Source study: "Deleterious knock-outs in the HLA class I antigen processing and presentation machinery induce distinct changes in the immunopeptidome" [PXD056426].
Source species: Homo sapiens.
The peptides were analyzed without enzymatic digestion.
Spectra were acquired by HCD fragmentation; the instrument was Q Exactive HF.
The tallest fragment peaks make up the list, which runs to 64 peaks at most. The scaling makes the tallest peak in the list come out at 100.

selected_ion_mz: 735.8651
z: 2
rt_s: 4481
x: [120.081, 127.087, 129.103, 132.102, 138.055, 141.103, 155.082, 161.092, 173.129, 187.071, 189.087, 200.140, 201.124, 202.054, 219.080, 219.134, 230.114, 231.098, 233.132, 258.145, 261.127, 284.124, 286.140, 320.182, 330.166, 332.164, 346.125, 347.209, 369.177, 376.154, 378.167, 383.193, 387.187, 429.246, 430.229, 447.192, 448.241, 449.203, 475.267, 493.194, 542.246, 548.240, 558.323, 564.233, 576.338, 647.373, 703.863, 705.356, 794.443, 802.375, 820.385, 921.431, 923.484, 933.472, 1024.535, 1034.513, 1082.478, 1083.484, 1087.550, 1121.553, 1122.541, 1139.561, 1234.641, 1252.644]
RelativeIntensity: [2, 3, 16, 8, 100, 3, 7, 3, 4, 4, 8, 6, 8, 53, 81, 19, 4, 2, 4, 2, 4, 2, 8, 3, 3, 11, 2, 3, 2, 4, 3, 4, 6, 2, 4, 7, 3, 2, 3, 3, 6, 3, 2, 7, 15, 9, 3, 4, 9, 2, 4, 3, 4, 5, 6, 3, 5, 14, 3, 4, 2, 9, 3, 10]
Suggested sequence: AM(+15.99)IDTEFAKQTSL (0.99)
Modified residues: oxidation on M2; Chemical formula: C63H103N15O23S; Monoisotopic mass: 1469.7072 Da; Error: +5.7 ppm; Matched intensity: 48%; Source protein: TGF-beta-activated kinase 1 and MAP3K7-binding protein 1 (TAB1, Q15750); Protein positions: 311-323; Organism: Homo sapiens; Precursor neutral mass: 1469.716 Da; Residues the ladder does not order: A1-M2
Identified fragments: 120.081 immonium F | 132.102 y1 | 155.082 b2-CH4SO | 201.124 y2-H2O | 219.080 b2 | 219.134 y2 | 320.182 y3 | 330.166 internal IDT | 332.164 b3 | 346.125 internal DTE | 347.209 internal FAK | 376.154 internal M(+15.99)ID | 378.167 internal TEF | 383.193 b4-CH4SO | 429.246 internal AKQT | 430.229 y4-H2O | 447.192 b4 | 448.241 y4 | 449.203 internal TEFA | 475.267 internal FAKQ | 493.194 internal DTEF | 548.240 b5 | 558.323 y5-H2O | 576.338 y5 | 647.373 y6 | 703.863 parent-CH4SO 2+ | 794.443 y7 | 923.484 y8 | 1024.535 y9 | 1087.550 b10-CH4SO | 1121.553 y10-H2O | 1122.541 y10-NH3 | 1139.561 y10 | 1234.641 y11-H2O | 1252.644 y11